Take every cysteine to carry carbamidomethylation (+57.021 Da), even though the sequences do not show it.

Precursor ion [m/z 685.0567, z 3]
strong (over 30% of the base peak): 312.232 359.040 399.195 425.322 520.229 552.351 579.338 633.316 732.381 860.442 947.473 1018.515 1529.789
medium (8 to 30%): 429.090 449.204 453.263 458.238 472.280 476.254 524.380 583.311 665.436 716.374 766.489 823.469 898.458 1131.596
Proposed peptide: VIVLVPTAELASQVLANCR (prob. 99%)
Elemental formula: C90H157N25O27S
Calculated mass: 2052.1401 Da
Matched intensity: 59%
Bonds covered: 9 of 18
Residues the ladder does not order: V1-V3, L4-V5, P6-E9, A16-R19
Fragment ions: b3+ = 312.232, y4+ = 520.229, b5+ = 524.380, int. PTAELA = 583.311, y5+ = 633.316, y6+ = 732.381, y7+ = 860.442, y8+ = 947.473, y9+ = 1018.515, y10+ = 1131.596, y14+ = 1529.789

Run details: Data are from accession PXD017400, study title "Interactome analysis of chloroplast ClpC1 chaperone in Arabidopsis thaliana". Sample source (organism): Arabidopsis thaliana. Sample conditions: material: rosette leaf, StrepTactin affinity eluate. Enzyme: trypsin. Tandem mass spectra were obtained on Q Exactive.